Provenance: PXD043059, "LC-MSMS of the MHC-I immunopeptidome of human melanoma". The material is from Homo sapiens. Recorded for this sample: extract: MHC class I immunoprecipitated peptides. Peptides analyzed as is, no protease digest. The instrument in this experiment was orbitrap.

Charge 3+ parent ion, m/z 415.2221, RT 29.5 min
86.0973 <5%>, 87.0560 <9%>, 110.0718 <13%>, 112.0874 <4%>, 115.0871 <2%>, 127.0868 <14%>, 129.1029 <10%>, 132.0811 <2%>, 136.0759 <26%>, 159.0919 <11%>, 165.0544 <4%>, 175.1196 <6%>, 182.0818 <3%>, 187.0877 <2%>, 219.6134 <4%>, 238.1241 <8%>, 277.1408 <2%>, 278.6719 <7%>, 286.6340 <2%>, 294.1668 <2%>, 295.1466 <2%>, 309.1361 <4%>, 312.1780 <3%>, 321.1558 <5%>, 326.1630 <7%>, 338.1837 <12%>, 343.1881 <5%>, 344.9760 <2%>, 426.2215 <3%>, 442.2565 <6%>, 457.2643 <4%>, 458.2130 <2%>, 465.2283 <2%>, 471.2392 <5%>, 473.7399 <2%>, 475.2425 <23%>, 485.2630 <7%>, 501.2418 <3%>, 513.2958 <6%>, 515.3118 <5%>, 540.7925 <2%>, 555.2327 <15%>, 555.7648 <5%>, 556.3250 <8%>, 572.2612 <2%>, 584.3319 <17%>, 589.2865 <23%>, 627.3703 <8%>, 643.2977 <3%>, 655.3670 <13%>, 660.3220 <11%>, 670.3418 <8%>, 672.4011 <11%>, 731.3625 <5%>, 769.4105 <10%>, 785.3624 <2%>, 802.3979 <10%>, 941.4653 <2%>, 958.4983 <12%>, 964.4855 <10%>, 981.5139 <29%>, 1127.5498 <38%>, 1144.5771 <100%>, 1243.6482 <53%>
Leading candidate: VWRAAANHRY
Conf.: 99%
Calculated monoisotopic mass: 1242.6370 Da
Mass error: +6.0 ppm
Explained intensity: 72%
Backbone bonds with an ion: 9 of 9
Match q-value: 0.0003
Protein match: Bromodomain-containing protein 8 (BRD8, Q9H0E9)
Location: 719-728
Taxon: Homo sapiens
Residues whose order the peaks leave open: none
Fragment ions: 87.0560 [imm. N], 110.0718 [imm. H], 112.0874 [imm. R-NH3], 136.0759 [imm. Y], 159.0919 [imm. W], 182.0818 [y1+], 238.1241 [y3++], 286.6340 [y4-NH3++], 294.1668 [internal-HR], 295.1466 [y4++], 321.1558 [y2-NH3+], 338.1837 [y2+], 343.1881 [internal-WR], 442.2565 [b3+], 458.2130 [y3-NH3+], 471.2392 [y8-NH3++], 475.2425 [y3+], 485.2630 [internal-WRAA], 513.2958 [b4+], 572.2612 [y4-NH3+], 584.3319 [b5+], 589.2865 [y4+], 627.3703 [a6+], 643.2977 [y5-NH3+], 655.3670 [b6+], 660.3220 [y5+], 731.3625 [y6+], 769.4105 [b7+], 802.3979 [y7+], 941.4653 [y8-NH3+], 958.4983 [y8+], 1127.5498 [y9-NH3+], 1144.5771 [y9+], 1243.6482 [parent+]